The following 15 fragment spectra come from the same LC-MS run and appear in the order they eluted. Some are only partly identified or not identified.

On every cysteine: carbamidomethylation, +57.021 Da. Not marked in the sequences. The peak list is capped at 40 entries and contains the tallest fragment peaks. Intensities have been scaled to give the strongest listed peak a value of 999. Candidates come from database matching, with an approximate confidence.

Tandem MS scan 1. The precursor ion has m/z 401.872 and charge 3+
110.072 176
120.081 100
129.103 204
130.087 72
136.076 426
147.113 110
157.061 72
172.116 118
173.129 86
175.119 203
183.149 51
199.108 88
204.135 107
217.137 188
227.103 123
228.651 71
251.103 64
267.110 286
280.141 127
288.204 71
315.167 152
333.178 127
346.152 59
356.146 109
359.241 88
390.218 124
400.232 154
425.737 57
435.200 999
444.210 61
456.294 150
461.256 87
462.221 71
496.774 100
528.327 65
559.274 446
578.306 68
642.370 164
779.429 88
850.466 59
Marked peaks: 147.113: y1; 204.135: y2; 333.178: y3; 462.221: y4; 559.274: y5; 280.141: y5^2; 267.110: b2; 435.200: b4; 129.103: y1-H2O; 130.087: y1-NH3; 315.167: y3-H2O; 444.210: y4-H2O; 346.152: b3-H2O; 199.108: int(EP-CO); 227.103: int(EP); 356.146: int(PEE); 110.072: imm(H)
Assignment: HEPAPIPEEGK [almost certain]

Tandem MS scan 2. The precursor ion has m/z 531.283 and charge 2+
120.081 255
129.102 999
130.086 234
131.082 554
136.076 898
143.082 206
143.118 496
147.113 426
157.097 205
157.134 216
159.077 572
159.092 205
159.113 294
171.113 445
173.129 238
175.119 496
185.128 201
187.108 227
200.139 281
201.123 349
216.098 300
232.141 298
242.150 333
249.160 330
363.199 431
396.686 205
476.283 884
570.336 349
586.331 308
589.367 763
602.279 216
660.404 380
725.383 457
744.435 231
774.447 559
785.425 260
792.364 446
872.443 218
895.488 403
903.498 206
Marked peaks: 175.119: y1; 363.199: y3; 476.283: y4; 589.367: y5; 660.404: y6; 774.447: y7; 903.498: y8; 159.077: b2; 131.082: a2
Assignment: ASENAILTSR [almost certain]

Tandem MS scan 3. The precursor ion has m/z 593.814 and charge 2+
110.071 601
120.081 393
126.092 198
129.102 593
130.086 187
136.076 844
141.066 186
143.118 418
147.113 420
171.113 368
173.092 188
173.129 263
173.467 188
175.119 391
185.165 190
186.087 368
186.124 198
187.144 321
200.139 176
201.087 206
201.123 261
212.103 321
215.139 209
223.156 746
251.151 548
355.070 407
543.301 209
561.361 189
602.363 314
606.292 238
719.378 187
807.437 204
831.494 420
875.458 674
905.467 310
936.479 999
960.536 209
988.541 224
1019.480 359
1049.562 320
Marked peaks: 175.119: y1; 807.437: y7; 936.479: y8; 1049.562: y9; 251.151: b2; 719.378: y6-NH3; 223.156: a2; 110.071: imm(H); 136.076: imm(Y)
Assignment: HIEAVYDIAR [highly likely]

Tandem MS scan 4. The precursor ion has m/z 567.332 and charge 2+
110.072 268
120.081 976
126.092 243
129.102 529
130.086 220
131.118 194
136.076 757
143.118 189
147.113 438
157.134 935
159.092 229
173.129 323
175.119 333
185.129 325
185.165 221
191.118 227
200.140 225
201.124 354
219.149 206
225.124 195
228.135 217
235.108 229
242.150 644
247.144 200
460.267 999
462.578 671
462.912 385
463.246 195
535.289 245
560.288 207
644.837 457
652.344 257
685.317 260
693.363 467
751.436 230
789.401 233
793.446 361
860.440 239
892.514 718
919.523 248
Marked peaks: 147.113: y1; 793.446: y7; 892.514: y8; 242.150: b2; 129.102: y1-H2O; 130.086: y1-NH3; 225.124: b2-NH3; 120.081: imm(F)
Assignment: IQVFEGTVIK [highly likely]

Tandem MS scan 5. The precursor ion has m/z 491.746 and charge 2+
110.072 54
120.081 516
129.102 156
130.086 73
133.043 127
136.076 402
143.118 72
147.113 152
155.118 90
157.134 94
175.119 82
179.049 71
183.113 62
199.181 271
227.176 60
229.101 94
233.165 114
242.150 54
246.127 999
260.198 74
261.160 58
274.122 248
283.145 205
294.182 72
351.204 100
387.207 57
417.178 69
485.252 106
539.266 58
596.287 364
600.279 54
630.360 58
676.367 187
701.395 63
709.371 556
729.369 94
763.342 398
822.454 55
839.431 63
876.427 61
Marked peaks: 147.113: y1; 294.182: y2; 351.204: y3; 539.266: y5; 596.287: y6; 709.371: y7; 822.454: y8; 274.122: b2; 387.207: b3; 129.102: y1-H2O; 130.086: y1-NH3; 133.043: a1; 246.127: a2; 199.181: int(LL-CO); 227.176: int(LL); 120.081: imm(F)
Assignment: CLLGGMGFK [almost certain]

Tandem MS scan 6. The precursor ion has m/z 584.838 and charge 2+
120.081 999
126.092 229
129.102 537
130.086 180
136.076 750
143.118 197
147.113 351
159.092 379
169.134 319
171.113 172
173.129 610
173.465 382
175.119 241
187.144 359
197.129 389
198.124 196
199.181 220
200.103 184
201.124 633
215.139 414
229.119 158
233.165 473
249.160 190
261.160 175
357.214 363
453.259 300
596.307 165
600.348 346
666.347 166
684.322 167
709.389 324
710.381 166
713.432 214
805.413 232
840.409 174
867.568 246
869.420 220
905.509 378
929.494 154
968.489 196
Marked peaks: 147.113: y1; 713.432: y6; 357.214: y6^2; 709.389: b6; 129.102: y1-H2O; 130.086: y1-NH3
Assignment: NLDLPREALK [about even]

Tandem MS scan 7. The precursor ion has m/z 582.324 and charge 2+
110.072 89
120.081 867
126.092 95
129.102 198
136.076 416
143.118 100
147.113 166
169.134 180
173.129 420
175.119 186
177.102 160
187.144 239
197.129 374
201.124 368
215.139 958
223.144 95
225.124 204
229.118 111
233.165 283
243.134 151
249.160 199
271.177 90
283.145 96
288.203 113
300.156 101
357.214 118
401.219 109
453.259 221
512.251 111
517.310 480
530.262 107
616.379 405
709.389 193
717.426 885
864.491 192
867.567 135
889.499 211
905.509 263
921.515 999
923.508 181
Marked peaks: 175.119: y1; 288.203: y2; 517.310: y4; 616.379: y5; 717.426: y6; 864.491: y7; 921.515: y8; 243.134: b2; 300.156: b3; 271.177: y2-NH3; 225.124: b2-H2O; 530.262: b5-H2O; 215.139: a2; 173.129: int(TV-CO); 201.124: int(TV); 120.081: imm(F)
Assignment: EIGFTVTQLR [almost certain]

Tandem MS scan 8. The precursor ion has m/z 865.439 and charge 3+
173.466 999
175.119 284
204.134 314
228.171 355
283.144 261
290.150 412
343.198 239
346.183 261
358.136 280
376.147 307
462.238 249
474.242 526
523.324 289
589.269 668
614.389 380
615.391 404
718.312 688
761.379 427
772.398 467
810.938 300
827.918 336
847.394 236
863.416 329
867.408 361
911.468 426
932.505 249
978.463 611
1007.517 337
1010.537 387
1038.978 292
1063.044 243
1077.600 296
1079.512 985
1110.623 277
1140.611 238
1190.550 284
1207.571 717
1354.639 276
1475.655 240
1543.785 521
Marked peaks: 204.134: y2; 911.468: y8; 1010.537: y9; 1543.785: y14; 772.398: y14^2; 1007.517: y18^2; 290.150: b3; 827.918: y15-NH3^2; 1063.044: y19-NH3^2; 343.198: int(QTL)
Assignment: AAFYQTLQQPSYSVVNSQQLHGK [highly likely]

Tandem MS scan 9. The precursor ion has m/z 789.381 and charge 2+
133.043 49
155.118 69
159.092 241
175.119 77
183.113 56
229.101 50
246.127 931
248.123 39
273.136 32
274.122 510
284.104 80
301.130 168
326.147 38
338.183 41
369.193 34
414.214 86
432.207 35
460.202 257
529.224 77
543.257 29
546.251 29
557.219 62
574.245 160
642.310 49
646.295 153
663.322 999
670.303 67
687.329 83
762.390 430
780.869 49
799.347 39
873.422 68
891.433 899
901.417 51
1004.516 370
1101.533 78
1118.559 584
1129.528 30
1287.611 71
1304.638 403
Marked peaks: 175.119: y1; 338.183: y2; 663.322: y5; 762.390: y6; 891.433: y7; 1004.516: y8; 1118.559: y9; 1304.638: y10; 274.122: b2; 460.202: b3; 574.245: b4; 687.329: b5; 646.295: y5-NH3; 873.422: y7-H2O; 1101.533: y9-NH3; 1287.611: y10-NH3; 557.219: b4-NH3; 670.303: b5-NH3; 799.347: b6-NH3; 133.043: a1; 246.127: a2; 432.207: a3; 546.251: a4; 780.869: prec-NH3^2; 273.136: int(WN-CO); 301.130: int(WN); 326.147: int(PNN); 414.214: int(LWN); 543.257: int(WNIE); 159.092: imm(W)
Assignment: CLWNIEVPNNYR [almost certain]

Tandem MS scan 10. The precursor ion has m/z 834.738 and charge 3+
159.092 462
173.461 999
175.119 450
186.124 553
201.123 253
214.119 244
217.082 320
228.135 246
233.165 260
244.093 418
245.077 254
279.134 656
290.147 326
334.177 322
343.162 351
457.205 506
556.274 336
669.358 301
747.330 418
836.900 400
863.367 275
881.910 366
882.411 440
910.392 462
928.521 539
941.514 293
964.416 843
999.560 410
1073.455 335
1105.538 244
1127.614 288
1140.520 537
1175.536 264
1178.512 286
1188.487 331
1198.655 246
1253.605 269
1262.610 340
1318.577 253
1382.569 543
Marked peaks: 175.119: y1; 290.147: y2; 863.367: y7; 964.416: y8; 1178.512: y10; 1382.569: y12; 881.910: y16^2; 214.119: b2; 457.205: b4; 556.274: b5; 669.358: b6; 1318.577: y12-CH4SO; 186.124: a2; 343.162: int(VNE); 882.411: y16^2 M+1
Assignment: NVNEVIAPALVGM[+15.9949]DVTDQCGIDR [almost certain]

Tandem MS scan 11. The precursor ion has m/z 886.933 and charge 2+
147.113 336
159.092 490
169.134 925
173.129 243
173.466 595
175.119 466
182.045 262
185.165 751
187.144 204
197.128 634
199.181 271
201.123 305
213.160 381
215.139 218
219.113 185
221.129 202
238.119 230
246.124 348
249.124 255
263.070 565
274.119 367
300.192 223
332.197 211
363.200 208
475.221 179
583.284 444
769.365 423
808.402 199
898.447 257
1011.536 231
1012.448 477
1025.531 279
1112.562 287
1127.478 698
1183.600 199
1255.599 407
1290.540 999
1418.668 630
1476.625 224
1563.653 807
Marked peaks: 147.113: y1; 898.447: y8; 1011.536: y9; 1255.599: y11; 1418.668: y12; 238.119: b3-H2O
Assignment: GTPVYDELTSDAYTLK [highly likely]

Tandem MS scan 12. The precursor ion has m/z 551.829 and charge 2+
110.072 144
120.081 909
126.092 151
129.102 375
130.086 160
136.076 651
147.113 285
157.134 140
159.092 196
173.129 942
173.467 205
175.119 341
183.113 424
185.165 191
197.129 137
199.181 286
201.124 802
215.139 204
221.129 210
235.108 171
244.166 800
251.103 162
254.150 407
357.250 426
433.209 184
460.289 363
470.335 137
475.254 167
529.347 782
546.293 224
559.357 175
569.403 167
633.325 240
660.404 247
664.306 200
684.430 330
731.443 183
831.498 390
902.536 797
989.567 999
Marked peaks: 147.113: y1; 244.166: y2; 357.250: y3; 470.335: y4; 569.403: y5; 684.430: y6; 831.498: y7; 902.536: y8; 989.567: y9; 201.124: b2; 633.325: b6; 129.102: y1-H2O; 130.086: y1-NH3; 183.113: b2-H2O; 254.150: b3-H2O; 173.129: a2; 433.209: int(AFDV); 475.254: int(FDVI); 120.081: imm(F)
Assignment: ISAFDVILPK [almost certain]

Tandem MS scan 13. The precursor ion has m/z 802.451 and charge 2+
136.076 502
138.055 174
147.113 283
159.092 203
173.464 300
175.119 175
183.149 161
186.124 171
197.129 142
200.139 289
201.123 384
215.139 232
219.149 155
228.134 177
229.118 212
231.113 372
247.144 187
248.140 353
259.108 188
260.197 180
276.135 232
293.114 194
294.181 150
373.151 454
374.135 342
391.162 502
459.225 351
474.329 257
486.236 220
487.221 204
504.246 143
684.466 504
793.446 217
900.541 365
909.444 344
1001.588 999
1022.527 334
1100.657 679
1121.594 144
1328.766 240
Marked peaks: 147.113: y1; 260.197: y2; 474.329: y4; 684.466: y6; 900.541: y8; 1001.588: y9; 1100.657: y10; 1328.766: y12; 276.135: b2; 391.162: b3; 504.246: b4; 259.108: b2-NH3; 373.151: b3-H2O; 374.135: b3-NH3; 486.236: b4-H2O; 487.221: b4-NH3; 248.140: a2; 793.446: prec-H2O^2; 197.129: int(IT-H2O); 201.123: int(VT); 215.139: int(IT); 229.118: int(DI)
Assignment: QFDIVTSEPITLLK [almost certain]

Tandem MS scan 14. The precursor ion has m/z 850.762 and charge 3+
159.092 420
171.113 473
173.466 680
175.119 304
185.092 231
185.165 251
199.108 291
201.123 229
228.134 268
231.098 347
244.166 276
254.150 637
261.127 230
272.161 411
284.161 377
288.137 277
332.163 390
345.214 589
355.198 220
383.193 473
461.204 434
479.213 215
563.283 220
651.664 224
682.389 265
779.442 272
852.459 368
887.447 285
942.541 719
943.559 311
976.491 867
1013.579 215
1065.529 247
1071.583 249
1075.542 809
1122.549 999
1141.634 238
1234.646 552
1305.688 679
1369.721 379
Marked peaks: 345.214: y3; 682.389: y6; 942.541: y8; 1013.579: y9; 1141.634: y11; 976.491: y18^2; 1075.542: y20^2; 171.113: b2; 272.161: b3; 254.150: b3-H2O; 383.193: b4-H2O; 244.166: a3
Assignment: GITEPTPTFSACFGAAFLSLHPTK [highly likely]

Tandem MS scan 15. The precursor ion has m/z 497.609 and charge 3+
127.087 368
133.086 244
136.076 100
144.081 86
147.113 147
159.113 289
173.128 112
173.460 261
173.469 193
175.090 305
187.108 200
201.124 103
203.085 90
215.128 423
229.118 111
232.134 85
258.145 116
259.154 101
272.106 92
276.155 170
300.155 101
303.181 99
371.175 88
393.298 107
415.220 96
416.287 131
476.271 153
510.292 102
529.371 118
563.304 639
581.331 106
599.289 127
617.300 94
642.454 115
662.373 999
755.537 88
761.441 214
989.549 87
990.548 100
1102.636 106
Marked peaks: 147.113: y1; 276.155: y2; 476.271: y4; 563.304: y5; 662.373: y6; 761.441: y7; 989.549: y9; 1102.636: y10; 203.085: b2; 617.300: b6; 258.145: y2-H2O; 272.106: b3-H2O; 371.175: b4-H2O; 599.289: b6-H2O; 175.090: a2; 159.113: int(SV-CO); 173.128: int(SL-CO); 187.108: int(SV); 201.124: int(SL); 229.118: int(LD); 415.220: int(SVLD); 990.548: y9 M+1
Assignment: AMSVLDLVVSSLEK [almost certain]

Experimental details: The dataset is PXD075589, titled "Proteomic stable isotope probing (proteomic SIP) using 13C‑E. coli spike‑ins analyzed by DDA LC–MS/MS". Fecal and culture pellets lysed in SDS/DTT with sonication, TCA/acetone precipitation, urea resolubilisation, iodoacetamide alkylation, FASP trypsin digestion, desalting; spike-in mixes analysed by nanoLC-MS/MS (XSelect CSH C18) on Orbitrap Fusion in DDA mode. Sample conditions: organism: mouse gut microbiome with Escherichia coli spike-in; material: feces peptides spiked with E. coli peptides; treatment: 13C-labeled E. coli peptide spike-in; dose: 2 atom% 13C. Enzyme used for proteolysis: trypsin. Instrument used: Orbitrap Fusion. Fragmentation used: HCD.